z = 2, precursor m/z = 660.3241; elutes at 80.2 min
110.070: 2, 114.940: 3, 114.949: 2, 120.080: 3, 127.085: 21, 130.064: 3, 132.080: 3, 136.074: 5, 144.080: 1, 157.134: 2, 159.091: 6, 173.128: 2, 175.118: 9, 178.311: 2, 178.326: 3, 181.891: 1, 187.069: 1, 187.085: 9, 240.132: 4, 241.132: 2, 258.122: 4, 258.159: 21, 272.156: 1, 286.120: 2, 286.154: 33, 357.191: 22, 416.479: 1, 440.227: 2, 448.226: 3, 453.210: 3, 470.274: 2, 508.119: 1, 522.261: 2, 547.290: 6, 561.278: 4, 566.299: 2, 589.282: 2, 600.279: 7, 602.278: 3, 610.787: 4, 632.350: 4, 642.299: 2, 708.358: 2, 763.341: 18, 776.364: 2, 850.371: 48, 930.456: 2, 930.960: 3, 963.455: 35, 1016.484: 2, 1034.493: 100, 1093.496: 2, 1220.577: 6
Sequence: VWALSYFYDR - 99%
PTMs: none; Formula: C65H86N14O16; Calculated mass: 1318.6346 Da; Cleavages seen: 8 of 9; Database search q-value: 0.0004; Observed mass: 1318.634 Da; Residues whose order the peaks leave open: Y8-D9
Annotated peaks:
110.070: 2 <unassigned>, 114.940: 3 <unassigned>, 114.949: 2 <unassigned>, 120.080: 3 <Imm-F>, 127.085: 21 <unassigned>, 130.064: 3 <unassigned>, 132.080: 3 <unassigned>, 136.074: 5 <Imm-Y>, 144.080: 1 <unassigned>, 157.134: 2 <unassigned>, 159.091: 6 <Imm-W>, 173.128: 2 <unassigned>, 175.118: 9 <y1+>, 178.311: 2 <unassigned>, 178.326: 3 <unassigned>, 181.891: 1 <unassigned>, 187.069: 1 <unassigned>, 187.085: 9 <unassigned>, 240.132: 4 <unassigned>, 241.132: 2 <unassigned>, 258.122: 4 <int(WA)>, 258.159: 21 <a2+>, 272.156: 1 <unassigned>, 286.120: 2 <unassigned>, 286.154: 33 <b2+>, 357.191: 22 <b3+>, 416.479: 1 <unassigned>, 440.227: 2 <unassigned>, 448.226: 3 <unassigned>, 453.210: 3 <y3+>, 470.274: 2 <b4+>, 508.119: 1 <unassigned>, 522.261: 2 <unassigned>, 547.290: 6 <unassigned>, 561.278: 4 <unassigned>, 566.299: 2 <unassigned>, 589.282: 2 <unassigned>, 600.279: 7 <y4+>, 602.278: 3 <y9-NH3++>, 610.787: 4 <y9++>, 632.350: 4 <unassigned>, 642.299: 2 <unassigned>, 708.358: 2 <unassigned>, 763.341: 18 <y5+>, 776.364: 2 <unassigned>, 850.371: 48 <y6+>, 930.456: 2 <unassigned>, 930.960: 3 <unassigned>, 963.455: 35 <y7+>, 1016.484: 2 <y8-H2O+>, 1034.493: 100 <y8+>, 1093.496: 2 <unassigned>, 1220.577: 6 <y9+>

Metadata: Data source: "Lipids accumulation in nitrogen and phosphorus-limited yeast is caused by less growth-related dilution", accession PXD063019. Species listed for the study: Yarrowia lipolytica and Rhodotorula toruloides. Sample details: strain: IFO0880; material: cells; method: label-free data-dependent acquisition, Orbitrap Fusion Lumos. Peptides were generated by digestion with trypsin. Fragmented using HCD.